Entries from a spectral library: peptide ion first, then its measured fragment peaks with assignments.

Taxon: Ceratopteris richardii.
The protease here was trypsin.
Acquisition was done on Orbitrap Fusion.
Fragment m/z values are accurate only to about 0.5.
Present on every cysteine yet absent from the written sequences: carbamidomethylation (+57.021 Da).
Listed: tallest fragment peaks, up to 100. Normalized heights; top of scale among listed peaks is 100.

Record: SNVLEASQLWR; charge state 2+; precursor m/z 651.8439
202.08	17	b2
262.20	6	?
273.01	5	?
301.20	38	b3
302.16	4	?
361.20	100	y2
362.24	15	y2 iso1
369.26	5	?
386.34	4	?
390.22	24	?
391.23	5	?
397.29	4	b4-NH3
414.23	26	b4
415.22	5	b4 iso1
474.30	47	y3
475.26	8	y3 iso1
502.31	7	?
503.32	23	?
504.35	8	?
525.15	8	?
526.20	10	b5-NH3
542.58	5	?
543.29	34	b5
544.20	6	b5 iso1
551.32	9	y9²⁺
551.96	5	?
559.81	4	?
576.39	5	?
579.32	4	?
580.41	5	?
596.32	5	b6-H2O
597.28	15	b6-NH3
602.34	29	y4
603.34	6	y4 iso1
610.23	5	?
613.66	4	?
614.35	33	b6
615.28	15	b6 iso1
616.33	19	?
617.40	10	?
625.41	5	?
629.72	4	?
633.24	7	?
634.34	21	?
641.38	5	?
642.66	55	prec-H2O²⁺
643.42	32	?
683.39	5	b7-H2O
684.36	6	b7-NH3
686.37	8	?
687.35	19	?
688.37	9	?
689.31	65	y5
690.34	22	y5 iso1
701.26	13	b7
702.22	4	b7 iso1
742.39	4	y6-H2O
743.44	4	y6-NH3
757.36	6	?
760.40	77	y6
761.39	30	y6 iso1
781.37	4	?
782.47	4	?
799.41	15	?
800.47	21	?
801.46	10	?
811.34	8	b8-H2O
812.39	8	?
829.39	22	b8
830.36	11	b8 iso1
864.16	4	?
871.42	4	y7-H2O
889.39	96	y7
890.50	45	y7 iso1
894.46	4	?
895.48	5	?
904.58	7	?
912.49	18	?
913.47	16	?
914.47	5	?
924.42	13	b9-H2O
925.40	17	b9-NH3
926.39	6	b9-NH3 iso1
942.45	92	b9
943.42	41	b9 iso1
944.40	5	?
1002.53	63	y8
1003.47	36	y8 iso1
1016.58	4	?
1040.54	9	?
1041.50	6	?
1101.53	14	y9
1102.62	6	y9 iso1
1110.49	6	b10-H2O
1111.40	10	?
1112.44	4	?
1117.65	4	?
1127.72	4	?
1128.49	60	b10
1129.50	34	b10 iso1
Assignment confidence: 0.99

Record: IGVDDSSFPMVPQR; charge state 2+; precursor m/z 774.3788
400.22	79	y3
473.23	15	?
499.12	18	?
532.43	12	?
560.75	11	?
564.41	16	?
616.29	16	?
617.27	15	?
621.83	14	?
638.80	19	?
644.75	13	?
649.67	20	?
651.09	11	?
652.17	10	?
653.30	11	?
659.65	22	?
662.82	14	?
670.39	11	?
674.59	26	?
679.58	22	?
681.28	23	?
686.67	14	?
695.79	15	?
696.56	11	?
697.91	14	?
699.48	22	?
701.15	23	?
702.34	19	?
703.35	13	?
706.84	12	?
708.28	13	?
716.91	40	?
727.35	92	y6
728.48	28	y6 iso1
729.18	68	?
731.58	14	?
736.02	30	?
739.58	17	?
741.57	16	?
742.79	12	?
747.41	13	?
748.21	24	?
752.47	11	?
754.13	21	?
756.22	86	?
757.07	41	?
758.19	23	?
759.21	27	?
760.19	14	?
762.24	11	?
763.12	20	?
764.75	45	?
765.59	62	prec-H2O²⁺
784.89	26	?
788.40	17	?
792.53	36	?
803.35	13	b8-H2O
804.30	12	?
813.80	14	?
818.22	18	?
821.38	18	b8
828.84	27	?
845.74	11	?
847.14	11	?
849.43	50	?
853.03	15	?
869.36	17	?
874.51	35	y7
878.33	23	?
889.14	21	?
894.24	13	?
903.30	30	?
908.10	20	?
910.74	19	?
916.97	15	?
918.20	14	?
931.35	18	?
935.47	13	?
953.17	13	?
961.68	18	y8
973.94	10	?
994.20	11	?
1030.37	11	?
1031.16	11	?
1036.69	12	?
1048.51	20	y9
1054.15	17	?
1055.10	11	?
1075.35	25	?
1076.29	18	?
1090.69	11	?
1113.64	12	?
1130.57	19	b11-H2O
1131.42	22	?
1148.59	100	b11
1149.55	13	b11 iso1
1161.17	17	?
1162.57	20	?
1173.46	25	?
1189.42	18	?
Assignment confidence: 0.99

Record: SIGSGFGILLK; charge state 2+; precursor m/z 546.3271
173.12	17	a2
174.08	3	?
201.18	19	b2
233.24	2	?
258.22	3	b3
260.22	4	y2
261.23	4	?
285.99	5	?
331.25	2	?
345.25	3	b4
373.34	8	y3
384.21	3	b5-H2O
401.20	8	?
402.18	6	?
403.30	3	?
423.25	3	?
424.07	3	?
425.17	4	?
437.66	3	?
445.69	3	?
446.49	4	?
451.20	3	?
453.90	14	?
459.92	18	?
460.68	7	?
464.67	2	?
465.78	4	?
472.12	3	?
473.22	3	?
476.25	3	?
481.93	2	?
482.64	2	?
486.21	2	y4
488.70	5	?
489.92	5	?
491.07	3	?
500.16	10	?
501.10	5	?
502.34	6	?
503.32	5	?
505.33	2	?
508.43	2	?
511.20	7	?
511.98	2	?
515.33	2	?
519.07	3	?
525.17	4	?
526.06	3	?
527.06	3	?
528.41	20	?
529.22	10	?
531.19	6	b6-H2O
532.07	2	b6-H2O iso1
532.86	5	?
534.15	8	?
535.24	12	?
536.30	8	?
537.40	69	prec-H2O²⁺
538.37	16	?
540.11	9	?
573.21	4	?
589.53	2	?
592.31	15	?
593.30	5	?
599.97	2	?
617.53	2	?
638.59	4	?
640.53	2	?
661.38	2	?
672.17	3	?
673.06	4	?
689.01	25	?
690.16	13	?
691.42	12	?
692.38	5	?
701.39	2	b8-H2O
704.32	3	?
706.99	3	?
719.54	11	b8
720.32	4	?
747.43	9	y7
748.41	6	?
753.29	2	?
762.53	3	?
763.48	5	?
785.47	2	?
806.44	25	?
807.37	15	?
808.36	4	?
815.38	2	?
832.46	3	b9
834.45	6	y8
835.52	3	y8 iso1
891.50	100	y9
892.46	74	?
893.55	20	?
927.41	8	?
928.45	5	?
945.39	8	?
946.40	5	?
Assignment confidence: 0.99

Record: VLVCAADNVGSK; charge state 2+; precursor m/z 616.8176
185.24	6	a2
260.15	4	?
290.08	6	?
291.12	4	?
331.11	5	?
371.26	4	?
383.34	4	?
387.24	4	?
390.19	4	y4
422.86	4	?
423.96	5	?
429.48	4	?
430.32	5	?
435.39	4	?
443.32	12	?
444.16	5	?
445.26	4	?
451.55	41	?
452.34	7	?
459.72	4	?
472.22	8	b4
473.33	9	?
476.13	6	?
477.84	6	?
479.43	11	?
485.69	7	?
492.83	6	?
500.53	5	?
501.53	13	?
502.36	4	?
507.21	5	?
510.85	31	y10²⁺
515.35	5	a5
516.29	22	?
517.31	5	?
520.55	10	?
525.27	30	b5-H2O
531.45	11	?
538.14	4	?
543.15	11	b5
544.09	9	?
552.62	5	?
556.25	4	?
575.83	8	?
578.12	5	?
581.31	10	?
584.99	12	?
586.20	5	?
588.28	4	?
589.30	6	?
590.61	7	?
594.34	5	?
596.08	12	?
598.29	37	?
599.29	44	?
600.28	13	?
602.56	7	?
605.44	4	?
607.42	32	?
608.29	100	prec-H2O²⁺
651.42	4	?
652.97	4	?
654.26	4	?
675.49	5	?
677.08	5	?
690.34	30	y7
696.20	5	?
699.39	5	?
715.48	4	?
716.42	17	?
719.35	8	?
726.59	4	?
730.15	4	?
740.92	8	?
746.28	4	?
761.38	13	y8
772.02	4	?
781.59	5	?
789.46	8	?
820.19	17	?
821.21	7	?
822.98	5	?
843.48	4	b8
844.47	4	?
857.33	4	?
875.42	6	?
901.07	4	?
918.36	8	?
919.42	7	?
921.47	35	y9
922.31	8	y9 iso1
942.36	5	b9
948.52	6	?
957.48	14	?
958.37	5	?
959.72	6	?
1016.49	5	?
1020.42	32	y10
1021.39	19	y10 iso1
1049.38	8	?
Assignment confidence: 0.95